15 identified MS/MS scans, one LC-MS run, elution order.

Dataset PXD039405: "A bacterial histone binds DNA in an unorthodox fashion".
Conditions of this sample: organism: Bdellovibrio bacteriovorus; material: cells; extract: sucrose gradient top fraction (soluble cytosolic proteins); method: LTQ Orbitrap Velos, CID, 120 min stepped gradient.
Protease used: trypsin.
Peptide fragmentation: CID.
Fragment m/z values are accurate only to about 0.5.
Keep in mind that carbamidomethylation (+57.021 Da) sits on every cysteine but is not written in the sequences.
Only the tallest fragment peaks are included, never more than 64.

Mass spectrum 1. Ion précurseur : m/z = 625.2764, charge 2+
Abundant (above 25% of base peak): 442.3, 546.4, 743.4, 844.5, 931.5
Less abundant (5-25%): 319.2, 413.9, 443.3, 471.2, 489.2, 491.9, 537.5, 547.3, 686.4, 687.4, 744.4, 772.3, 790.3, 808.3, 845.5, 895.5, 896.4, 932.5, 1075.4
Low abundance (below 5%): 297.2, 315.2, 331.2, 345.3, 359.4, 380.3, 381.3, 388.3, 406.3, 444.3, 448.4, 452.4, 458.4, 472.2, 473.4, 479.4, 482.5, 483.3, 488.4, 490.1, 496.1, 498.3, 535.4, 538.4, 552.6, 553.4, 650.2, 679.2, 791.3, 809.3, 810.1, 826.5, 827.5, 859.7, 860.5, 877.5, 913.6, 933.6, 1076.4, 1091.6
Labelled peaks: 319.2 b3, 345.3 y3, 388.3 b4-H2O, 406.3 b4, 413.9 y8-H2O^2, 442.3 y4, 443.3 y4 13C, 489.2 b5-H2O, 490.1 b5-H2O 13C, 537.5 y10-H2O^2, 546.4 y10^2, 553.4 y5-H2O, 679.2 b7, 686.4 y6, 687.4 y6 13C, 743.4 y7, 744.4 y7 13C, 790.3 b8-H2O, 791.3 b8-H2O 13C, 808.3 b8, 809.3 b8 13C, 826.5 y8-H2O, 844.5 y8, 845.5 y8 13C, 913.6 y9-H2O, 931.5 y9, 932.5 y9 13C, 1075.4 b11, 1076.4 b11 13C, 1091.6 y10
Best candidate: SACSTGDEPAVR - confident
Modified residues: only the fixed ones
Molecular formula: C48H80N16O21S
Precursor error: -1.8 ppm

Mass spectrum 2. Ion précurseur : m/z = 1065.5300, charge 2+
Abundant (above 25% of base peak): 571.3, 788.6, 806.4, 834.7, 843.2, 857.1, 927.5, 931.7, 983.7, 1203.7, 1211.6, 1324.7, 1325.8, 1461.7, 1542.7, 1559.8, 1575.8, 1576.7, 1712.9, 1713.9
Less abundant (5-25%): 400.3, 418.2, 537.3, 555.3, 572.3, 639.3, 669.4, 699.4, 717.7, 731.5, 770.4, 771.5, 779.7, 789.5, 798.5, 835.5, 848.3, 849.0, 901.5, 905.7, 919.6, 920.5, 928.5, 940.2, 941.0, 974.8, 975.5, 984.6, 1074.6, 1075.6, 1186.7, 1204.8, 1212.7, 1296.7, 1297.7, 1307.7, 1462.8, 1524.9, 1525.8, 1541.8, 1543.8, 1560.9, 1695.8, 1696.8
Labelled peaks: 400.3 y4-H2O, 418.2 y4, 537.3 y5-H2O, 555.3 y5, 571.3 b5, 572.3 b5 13C, 669.4 y6, 699.4 b6, 731.5 b12^2, 770.4 a7, 788.6 b13^2, 798.5 b7, 806.4 y7, 857.1 b14^2, 901.5 y8-H2O, 905.7 b15^2, 919.6 y8, 920.5 y8 13C, 927.5 b8, 928.5 b8 13C, 1074.6 b9, 1075.6 b9 13C, 1203.7 y10, 1204.8 y10 13C, 1211.6 b10, 1212.7 b10 13C, 1296.7 a11, 1307.7 b11-NH3, 1324.7 b11, 1325.8 b11 13C, 1461.7 b12, 1462.8 b12 13C, 1541.8 y13-H2O, 1559.8 y13, 1560.9 y13 13C, 1575.8 b13, 1576.7 b13 13C, 1695.8 b14-NH3, 1696.8 b14-NH3 13C, 1712.9 b14, 1713.9 b14 13C
Best candidate: IREGDQVEFHLHNHPSSK - confident
Modified residues: none
Molecular formula: C92H140N30O29
Precursor error: +2.4 ppm

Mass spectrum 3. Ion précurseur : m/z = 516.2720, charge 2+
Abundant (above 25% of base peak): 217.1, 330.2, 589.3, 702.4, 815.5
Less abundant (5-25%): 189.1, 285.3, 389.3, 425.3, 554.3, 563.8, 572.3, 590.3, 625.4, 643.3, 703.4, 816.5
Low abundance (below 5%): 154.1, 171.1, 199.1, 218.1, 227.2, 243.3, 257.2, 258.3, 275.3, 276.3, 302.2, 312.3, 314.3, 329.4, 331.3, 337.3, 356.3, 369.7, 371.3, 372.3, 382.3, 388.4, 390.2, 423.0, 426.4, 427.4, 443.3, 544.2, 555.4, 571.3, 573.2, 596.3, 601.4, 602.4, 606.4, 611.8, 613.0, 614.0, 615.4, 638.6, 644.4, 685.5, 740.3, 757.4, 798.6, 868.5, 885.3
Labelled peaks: 189.1 a2, 199.1 b2-H2O, 217.1 b2, 257.2 y2-H2O, 275.3 y2, 312.3 b3-H2O, 330.2 b3, 372.3 y3-NH3, 389.3 y3, 390.2 y3 13C, 425.3 b4-H2O, 426.4 b4-H2O 13C, 443.3 b4, 554.3 b5-H2O, 555.4 b5-H2O 13C, 571.3 y5-H2O, 572.3 b5, 573.2 b5 13C, 589.3 y5, 590.3 y5 13C, 625.4 b6-H2O, 643.3 b6, 644.4 b6 13C, 702.4 y6, 703.4 y6 13C, 757.4 b7, 815.5 y7, 816.5 y7 13C, 885.3 b8
Best candidate: SELLEANQK - confident
Modified residues: none
Molecular formula: C43H74N12O17
Precursor error: -0.0 ppm

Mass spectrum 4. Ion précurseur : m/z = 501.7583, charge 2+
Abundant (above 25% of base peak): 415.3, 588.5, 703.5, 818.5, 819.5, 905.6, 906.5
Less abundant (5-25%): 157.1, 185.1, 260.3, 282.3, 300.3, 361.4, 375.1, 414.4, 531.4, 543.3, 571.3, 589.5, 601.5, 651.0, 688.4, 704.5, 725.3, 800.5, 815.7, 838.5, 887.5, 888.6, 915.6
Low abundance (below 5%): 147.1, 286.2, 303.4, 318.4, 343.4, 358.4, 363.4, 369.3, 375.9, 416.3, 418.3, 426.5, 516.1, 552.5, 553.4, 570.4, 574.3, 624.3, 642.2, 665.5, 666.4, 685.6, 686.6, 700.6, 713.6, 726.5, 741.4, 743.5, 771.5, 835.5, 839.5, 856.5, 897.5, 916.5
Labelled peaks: 147.1 y1, 185.1 b2-H2O, 260.3 b3, 361.4 b4, 414.4 b5-H2O, 531.4 b6, 553.4 y5-H2O, 571.3 y5, 743.5 y7, 800.5 y8, 838.5 b9-H2O, 839.5 b9-H2O 13C, 856.5 b9, 887.5 y9, 888.6 y9 13C
Best candidate: DSGTAVEPVK - probable or PSDDGVATLK - unlikely
Different peptides fit this precursor.
Modified residues: none
Molecular formula: C42H71N11O17
Precursor error: -0.9 ppm

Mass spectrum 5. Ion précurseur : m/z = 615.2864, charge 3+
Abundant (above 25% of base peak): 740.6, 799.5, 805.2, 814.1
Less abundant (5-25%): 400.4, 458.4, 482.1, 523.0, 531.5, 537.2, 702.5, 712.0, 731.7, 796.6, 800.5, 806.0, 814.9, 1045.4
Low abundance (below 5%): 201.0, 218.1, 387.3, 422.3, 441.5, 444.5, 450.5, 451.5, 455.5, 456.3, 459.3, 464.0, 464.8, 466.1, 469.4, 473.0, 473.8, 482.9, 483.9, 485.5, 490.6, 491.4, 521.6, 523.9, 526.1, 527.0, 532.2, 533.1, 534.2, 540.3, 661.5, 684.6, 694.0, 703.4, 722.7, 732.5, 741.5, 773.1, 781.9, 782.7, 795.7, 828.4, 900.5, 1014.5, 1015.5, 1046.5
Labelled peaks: 218.1 b2, 387.3 y3, 400.4 y7^2, 422.3 b4, 458.4 y4, 459.3 y4 13C, 523.0 b10^2 or b5, 661.5 y12^2, 702.5 y6, 703.4 y6 13C, 712.0 y13^2, 731.7 y14-H2O^2, 740.6 y14^2, 799.5 y7, 800.5 y7 13C, 805.2 y15-H2O^2, 814.1 y15^2, 900.5 y8, 1014.5 y9, 1015.5 y9 13C, 1045.4 b10, 1046.5 b10 13C
Best candidate: GCM[Oxidation]GTVHANTPEDAIVR - confident
Modified residues: oxidation on M3
Molecular formula: C74H122N24O27S2
Precursor error: +1.1 ppm

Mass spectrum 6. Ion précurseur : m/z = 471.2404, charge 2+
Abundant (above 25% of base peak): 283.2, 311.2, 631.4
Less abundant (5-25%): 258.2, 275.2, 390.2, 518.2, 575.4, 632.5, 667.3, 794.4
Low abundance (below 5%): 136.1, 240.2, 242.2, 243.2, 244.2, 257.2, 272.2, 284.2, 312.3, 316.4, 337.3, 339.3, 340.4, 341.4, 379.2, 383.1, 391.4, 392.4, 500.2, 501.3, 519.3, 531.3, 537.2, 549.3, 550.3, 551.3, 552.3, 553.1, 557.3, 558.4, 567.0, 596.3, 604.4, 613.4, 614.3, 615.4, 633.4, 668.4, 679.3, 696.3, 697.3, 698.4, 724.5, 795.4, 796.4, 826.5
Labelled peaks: 136.1 imm. Y, 257.2 y2-H2O, 258.2 y2-NH3, 275.2 y2, 283.2 a2, 311.2 b2, 390.2 y3, 501.3 y4-NH3, 518.2 y4, 519.3 y4 13C, 552.3 b4, 614.3 y5-NH3, 615.4 y5-NH3 13C, 631.4 y5, 632.5 y5 13C, 667.3 b5, 668.4 b5 13C, 794.4 y6, 795.4 b6, 796.4 b6 13C
Best candidate: FYLQDQK - confident
Modified residues: none
Molecular formula: C44H64N10O13
Precursor error: +0.9 ppm

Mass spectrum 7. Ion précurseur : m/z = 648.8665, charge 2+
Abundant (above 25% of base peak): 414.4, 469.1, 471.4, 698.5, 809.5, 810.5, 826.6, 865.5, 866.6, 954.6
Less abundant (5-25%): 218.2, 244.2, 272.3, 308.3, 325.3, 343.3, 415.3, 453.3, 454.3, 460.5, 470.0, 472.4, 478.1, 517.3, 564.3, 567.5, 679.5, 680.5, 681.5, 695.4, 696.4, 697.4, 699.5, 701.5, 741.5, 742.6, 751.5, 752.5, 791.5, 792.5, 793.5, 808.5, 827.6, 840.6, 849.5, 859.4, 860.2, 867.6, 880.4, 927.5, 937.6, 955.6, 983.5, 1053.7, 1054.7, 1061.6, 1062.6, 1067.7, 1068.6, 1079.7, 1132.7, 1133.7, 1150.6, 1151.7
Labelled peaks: 218.2 y2, 325.3 b3-H2O, 343.3 b3, 414.4 y4, 415.3 y4 13C, 453.3 b4-H2O or y5-H2O, 471.4 y5 or b4, 478.1 y9^2, 567.5 y6-NH3, 681.5 y7-NH3, 695.4 b6-H2O, 696.4 b6-NH3, 697.4 b6-NH3 13C, 698.5 y7, 699.5 y7 13C, 808.5 b7-H2O, 809.5 b7-NH3 or y8-NH3, 826.6 y8, 827.6 y8 13C, 865.5 b8-H2O, 866.6 b8-NH3, 867.6 b8-NH3 13C, 937.6 y9-NH3, 954.6 y9, 955.6 y9 13C, 1061.6 b10-H2O, 1062.6 b10-NH3, 1067.7 y10, 1068.6 y10 13C, 1079.7 b10, 1132.7 b11-H2O, 1133.7 b11-NH3, 1150.6 b11
Best candidate: QTIQQNLGPVAK - confident
Modified residues: none
Molecular formula: C56H97N17O18
Precursor error: -1.0 ppm

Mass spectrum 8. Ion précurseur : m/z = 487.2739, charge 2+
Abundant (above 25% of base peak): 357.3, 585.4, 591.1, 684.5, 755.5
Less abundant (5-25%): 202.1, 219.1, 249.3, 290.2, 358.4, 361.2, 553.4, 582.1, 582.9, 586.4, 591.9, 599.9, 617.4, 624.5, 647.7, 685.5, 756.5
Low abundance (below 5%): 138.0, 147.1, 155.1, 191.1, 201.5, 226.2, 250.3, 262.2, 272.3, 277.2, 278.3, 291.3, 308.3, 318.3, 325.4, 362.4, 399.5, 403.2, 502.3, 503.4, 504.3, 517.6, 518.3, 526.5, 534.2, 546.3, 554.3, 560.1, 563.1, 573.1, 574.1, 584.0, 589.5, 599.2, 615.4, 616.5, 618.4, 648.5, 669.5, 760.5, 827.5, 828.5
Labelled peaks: 202.1 b2-NH3, 219.1 b2, 290.2 b3, 357.3 y3, 358.4 y3 13C, 361.2 a4, 502.3 b5, 503.4 b5 13C, 585.4 y5, 586.4 y5 13C, 617.4 b6, 618.4 b6 13C, 684.5 y6, 685.5 y6 13C, 755.5 y7, 756.5 y7 13C, 827.5 b8, 828.5 b8 13C
Best candidate: AM[Oxidation]AVLDPIK - confident
Modified residues: oxidation on M2
Molecular formula: C43H76N10O13S
Precursor error: +1.9 ppm

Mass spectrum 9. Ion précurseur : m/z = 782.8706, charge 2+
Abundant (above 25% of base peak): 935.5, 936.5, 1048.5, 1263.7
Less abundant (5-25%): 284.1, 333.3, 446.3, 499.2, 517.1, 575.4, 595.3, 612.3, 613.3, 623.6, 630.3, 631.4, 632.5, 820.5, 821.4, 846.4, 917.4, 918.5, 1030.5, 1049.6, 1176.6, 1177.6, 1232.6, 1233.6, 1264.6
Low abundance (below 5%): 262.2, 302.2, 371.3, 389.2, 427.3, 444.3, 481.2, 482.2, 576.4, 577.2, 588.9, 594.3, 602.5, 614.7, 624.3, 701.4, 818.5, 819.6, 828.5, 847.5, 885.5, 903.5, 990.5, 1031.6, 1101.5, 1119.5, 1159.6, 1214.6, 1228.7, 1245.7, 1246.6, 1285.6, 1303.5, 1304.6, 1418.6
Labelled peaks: 262.2 y2, 284.1 b3-H2O, 302.2 b3, 333.3 y3, 371.3 b4-H2O, 389.2 b4, 446.3 y4, 499.2 b5-H2O, 517.1 b5, 575.4 y5, 588.9 y11^2, 612.3 b6-H2O, 630.3 b6, 631.4 b6 13C, 632.5 y12^2, 701.4 y7-H2O, 820.5 y8, 821.4 y8 13C, 828.5 b8-H2O, 846.4 b8, 847.5 b8 13C, 885.5 b9-H2O, 903.5 b9, 917.4 y9-H2O, 935.5 y9, 936.5 y9 13C, 990.5 b10, 1030.5 y10-H2O, 1048.5 y10, 1049.6 y10 13C, 1101.5 b11-H2O, 1119.5 b11, 1159.6 y11-NH3, 1176.6 y11, 1177.6 y11 13C, 1214.6 b12-H2O, 1232.6 b12, 1233.6 b12 13C, 1245.7 y12-H2O, 1246.6 y12-NH3, 1263.7 y12, 1264.6 y12 13C, 1285.6 b13-H2O, 1303.5 b13, 1304.6 b13 13C, 1418.6 b14
Best candidate: DSVSQIDTGSEIADK - confident
Modified residues: none
Molecular formula: C63H105N17O29
Precursor error: +0.2 ppm

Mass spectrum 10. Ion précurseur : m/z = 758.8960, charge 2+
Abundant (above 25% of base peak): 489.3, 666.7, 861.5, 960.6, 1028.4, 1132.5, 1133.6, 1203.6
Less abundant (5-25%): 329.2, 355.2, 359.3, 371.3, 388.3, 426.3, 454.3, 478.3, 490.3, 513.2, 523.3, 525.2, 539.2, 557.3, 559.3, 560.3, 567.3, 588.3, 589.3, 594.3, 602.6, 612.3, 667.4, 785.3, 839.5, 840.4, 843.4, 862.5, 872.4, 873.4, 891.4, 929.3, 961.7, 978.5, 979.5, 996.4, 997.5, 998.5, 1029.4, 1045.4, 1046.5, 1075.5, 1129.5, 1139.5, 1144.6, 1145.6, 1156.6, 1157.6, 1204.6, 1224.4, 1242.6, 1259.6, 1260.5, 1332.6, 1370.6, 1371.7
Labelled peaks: 371.3 y3-NH3, 388.3 y3, 489.3 y4, 490.3 y4 13C, 539.2 b6-H2O, 557.3 b6, 588.3 y5, 589.3 y5 13C, 666.7 y13^2, 785.3 b8, 843.4 y8-H2O, 861.5 y8, 862.5 y8 13C, 872.4 b9, 873.4 b9 13C, 929.3 b10, 960.6 y9, 961.7 y9 13C, 1028.4 b11, 1029.4 b11 13C, 1075.5 y10, 1129.5 b12, 1132.5 y11, 1133.6 y11 13C, 1203.6 y12, 1204.6 y12 13C, 1224.4 b13-H2O, 1242.6 b13, 1332.6 y13, 1370.6 b14, 1371.7 b14 13C
Best candidate: AIEAGDVESGVTLQK - confident
Modified residues: none
Molecular formula: C64H109N17O25
Precursor error: -0.4 ppm

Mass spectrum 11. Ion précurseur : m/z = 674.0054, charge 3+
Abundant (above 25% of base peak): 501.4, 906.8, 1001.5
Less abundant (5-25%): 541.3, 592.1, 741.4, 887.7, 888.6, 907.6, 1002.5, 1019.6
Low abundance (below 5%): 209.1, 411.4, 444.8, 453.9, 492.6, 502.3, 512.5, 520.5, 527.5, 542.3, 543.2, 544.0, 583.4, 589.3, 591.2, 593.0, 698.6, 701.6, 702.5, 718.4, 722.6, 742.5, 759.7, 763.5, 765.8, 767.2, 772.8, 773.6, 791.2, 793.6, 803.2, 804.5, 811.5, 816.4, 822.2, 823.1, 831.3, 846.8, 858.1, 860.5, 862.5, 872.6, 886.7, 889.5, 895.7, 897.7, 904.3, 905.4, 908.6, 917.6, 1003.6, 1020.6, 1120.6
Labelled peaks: 209.1 b2, 453.9 b8^2, 501.4 y9^2 or b9-H2O^2, 541.3 y5, 542.3 y5 13C, 741.4 y7, 742.5 y7 13C, 765.8 y13^2, 906.8 y16^2, 1001.5 y9, 1002.5 y9 13C, 1019.6 b9, 1020.6 b9 13C
Best candidate: AHPAIEWTIPYSLGDGHR - confident
Modified residues: none
Molecular formula: C92H134N26O26
Precursor error: -0.9 ppm

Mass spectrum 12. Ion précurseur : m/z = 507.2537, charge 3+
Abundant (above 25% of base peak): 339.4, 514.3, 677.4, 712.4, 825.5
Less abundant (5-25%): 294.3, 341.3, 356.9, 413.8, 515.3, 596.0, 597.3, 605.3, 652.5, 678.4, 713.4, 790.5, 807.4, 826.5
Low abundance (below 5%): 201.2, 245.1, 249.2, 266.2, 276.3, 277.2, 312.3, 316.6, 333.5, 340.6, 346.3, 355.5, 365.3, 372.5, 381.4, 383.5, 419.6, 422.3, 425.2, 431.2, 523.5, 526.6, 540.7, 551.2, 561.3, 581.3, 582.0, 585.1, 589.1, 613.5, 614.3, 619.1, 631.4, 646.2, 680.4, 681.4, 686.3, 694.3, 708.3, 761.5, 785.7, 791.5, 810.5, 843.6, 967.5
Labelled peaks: 294.3 y2, 339.4 y5^2, 356.9 b6-H2O^2, 422.3 b7^2, 514.3 y4, 515.3 y4 13C, 596.0 y9^2, 597.3 b5-H2O, 652.5 y10^2, 677.4 y5, 678.4 y5 13C, 712.4 b6-H2O, 713.4 b6-H2O 13C, 790.5 y6, 791.5 y6 13C, 825.5 b7-H2O, 826.5 b7-H2O 13C, 843.6 b7
Best candidate: ESLREDLYGYFK - confident
Modified residues: none
Molecular formula: C70H102N16O22
Precursor error: +2.5 ppm

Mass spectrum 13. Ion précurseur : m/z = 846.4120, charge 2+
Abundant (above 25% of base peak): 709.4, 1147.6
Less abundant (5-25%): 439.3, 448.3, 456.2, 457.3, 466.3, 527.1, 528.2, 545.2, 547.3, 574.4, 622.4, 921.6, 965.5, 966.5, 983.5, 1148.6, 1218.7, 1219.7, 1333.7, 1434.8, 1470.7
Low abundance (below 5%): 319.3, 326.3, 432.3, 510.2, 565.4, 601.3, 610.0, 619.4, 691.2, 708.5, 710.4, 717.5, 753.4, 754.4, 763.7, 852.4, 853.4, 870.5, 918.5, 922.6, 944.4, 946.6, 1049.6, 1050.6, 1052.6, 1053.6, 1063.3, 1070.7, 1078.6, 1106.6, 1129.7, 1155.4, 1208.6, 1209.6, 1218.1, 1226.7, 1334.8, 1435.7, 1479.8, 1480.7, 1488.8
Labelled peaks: 319.3 y3, 448.3 y4-H2O, 456.2 b4-H2O, 466.3 y4, 545.2 b5, 547.3 y5-H2O, 565.4 y5, 574.4 y11^2, 610.0 y12^2, 622.4 y6, 709.4 y7, 710.4 y7 13C, 753.4 b7-H2O, 852.4 b8-H2O, 853.4 b8-NH3, 870.5 b8, 921.6 y9, 922.6 y9 13C, 965.5 b9-H2O, 983.5 b9, 1050.6 y10, 1052.6 b10-H2O, 1070.7 b10, 1129.7 y11-H2O, 1147.6 y11, 1148.6 y11 13C, 1208.6 b12-H2O, 1218.7 y12, 1219.7 y12 13C, 1226.7 b12, 1333.7 y13, 1334.8 y13 13C, 1434.8 y14, 1435.7 y14 13C, 1470.7 b14-H2O, 1488.8 b14
Best candidate: QETDAPEVLSGVFDGK - confident
Modified residues: none
Molecular formula: C73H114N18O28
Precursor error: +2.6 ppm

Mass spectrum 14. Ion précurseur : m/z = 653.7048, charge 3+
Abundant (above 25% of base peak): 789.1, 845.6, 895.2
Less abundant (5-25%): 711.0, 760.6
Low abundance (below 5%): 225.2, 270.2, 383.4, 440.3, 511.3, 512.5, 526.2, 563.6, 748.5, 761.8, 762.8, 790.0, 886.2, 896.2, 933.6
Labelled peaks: 270.2 b3, 383.4 b4, 711.0 y12^2, 760.6 y13^2, 789.1 y14^2, 845.6 y15^2, 895.2 y16^2
Best candidate: AVVLGVDIENERFSLGIK - probable
Modified residues: none
Molecular formula: C88H147N23O27
Precursor error: +4.5 ppm

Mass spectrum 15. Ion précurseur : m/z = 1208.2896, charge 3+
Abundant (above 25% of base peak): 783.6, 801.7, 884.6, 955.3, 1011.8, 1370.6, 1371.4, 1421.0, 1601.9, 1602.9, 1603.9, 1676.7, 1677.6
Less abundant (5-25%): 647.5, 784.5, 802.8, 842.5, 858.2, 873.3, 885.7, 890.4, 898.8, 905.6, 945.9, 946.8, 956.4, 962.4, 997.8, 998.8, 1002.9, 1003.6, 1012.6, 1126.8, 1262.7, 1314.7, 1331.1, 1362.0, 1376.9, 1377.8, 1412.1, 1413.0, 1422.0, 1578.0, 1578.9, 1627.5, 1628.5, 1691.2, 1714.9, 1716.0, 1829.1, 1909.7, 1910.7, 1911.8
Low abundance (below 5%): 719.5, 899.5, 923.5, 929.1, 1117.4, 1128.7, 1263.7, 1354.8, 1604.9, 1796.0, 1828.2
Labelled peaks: 647.5 b5, 783.6 y7, 784.5 y7 13C, 801.7 y14^2, 858.2 y15^2, 884.6 y8, 885.7 y8 13C, 898.8 b15^2, 905.6 y16-H2O^2, 955.3 b16^2, 962.4 y17-H2O^2, 997.8 y9, 998.8 y9 13C, 1011.8 b17^2, 1126.8 y10, 1370.6 b23^2, 1376.9 y12, 1377.8 y12 13C, 1412.1 b24-H2O^2, 1421.0 b24^2, 1601.9 y14, 1676.7 b29^2, 1714.9 y15, 1716.0 b30-H2O^2, 1796.0 b15, 1828.2 y16, 1829.1 y16 13C
Best candidate: M[Oxidation]DREVPYALTFDDILLLPQYSEITPTDVVPR - probable
Modified residues: oxidation on M1
Molecular formula: C164H256N38O52S
Precursor error: +5.3 ppm